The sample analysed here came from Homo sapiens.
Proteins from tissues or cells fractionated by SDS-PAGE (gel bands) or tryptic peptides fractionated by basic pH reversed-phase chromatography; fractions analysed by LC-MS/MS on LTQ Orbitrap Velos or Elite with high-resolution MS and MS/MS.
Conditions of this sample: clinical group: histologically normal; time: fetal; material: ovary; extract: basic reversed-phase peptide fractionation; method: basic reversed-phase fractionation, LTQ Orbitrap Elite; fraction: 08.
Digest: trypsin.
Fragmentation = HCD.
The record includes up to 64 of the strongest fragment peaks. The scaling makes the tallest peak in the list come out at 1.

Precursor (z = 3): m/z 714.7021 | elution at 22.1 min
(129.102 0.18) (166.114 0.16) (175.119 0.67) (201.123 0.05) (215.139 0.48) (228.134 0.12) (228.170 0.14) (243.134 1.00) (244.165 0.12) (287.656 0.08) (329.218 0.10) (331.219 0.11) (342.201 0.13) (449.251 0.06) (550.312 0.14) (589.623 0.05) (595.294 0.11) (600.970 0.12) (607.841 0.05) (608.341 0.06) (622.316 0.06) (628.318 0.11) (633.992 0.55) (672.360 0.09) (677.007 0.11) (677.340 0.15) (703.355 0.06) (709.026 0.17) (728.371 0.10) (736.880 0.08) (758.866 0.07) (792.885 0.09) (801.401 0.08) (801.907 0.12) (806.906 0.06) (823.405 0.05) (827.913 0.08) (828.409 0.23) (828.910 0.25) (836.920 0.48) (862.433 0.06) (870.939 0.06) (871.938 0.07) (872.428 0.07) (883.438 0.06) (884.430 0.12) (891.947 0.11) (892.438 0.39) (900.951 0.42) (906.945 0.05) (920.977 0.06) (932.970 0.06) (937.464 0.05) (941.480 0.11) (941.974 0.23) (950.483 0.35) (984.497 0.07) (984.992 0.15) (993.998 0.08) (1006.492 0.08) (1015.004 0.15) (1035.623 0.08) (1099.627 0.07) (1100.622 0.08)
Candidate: LEVQAEEERKQVENERR [firm]
PTMs: none | Formula: C87H148N30O33 | Theoretical neutral mass: 2141.0825 Da | Precursor mass error: +0.9 ppm | Explained intensity: 77% | Bonds covered: 11 of 16 | Protein's organism: Homo sapiens
Peak identities: y2²⁺ at 166.114, y1 at 175.119, a2 at 215.139, int VQ at 228.134, b2 at 243.134, y4²⁺ at 287.656, y2 at 331.219, b3 at 342.201, y14³⁺ at 600.970, y9²⁺ at 607.841, y9²⁺ 13C at 608.341, y15³⁺ at 633.992, y10²⁺ at 672.360, y16³⁺ at 677.007, y16³⁺ 13C at 677.340, precursor-NH3³⁺ at 709.026, y11-NH3²⁺ at 728.371, y11²⁺ at 736.880, y12-NH3²⁺ at 792.885, y12²⁺ at 801.401, y12²⁺ 13C at 801.907, y13-H2O²⁺ at 827.913, y13-NH3²⁺ at 828.409, y13-NH3²⁺ 13C at 828.910, y13²⁺ at 836.920, y14-H2O²⁺ at 891.947, y14-NH3²⁺ at 892.438, y14²⁺ at 900.951, y15-H2O²⁺ at 941.480, y15-NH3²⁺ at 941.974, y15²⁺ at 950.483, b16²⁺ at 984.497, b16²⁺ 13C at 984.992, y16-NH3²⁺ at 1006.492, y16²⁺ at 1015.004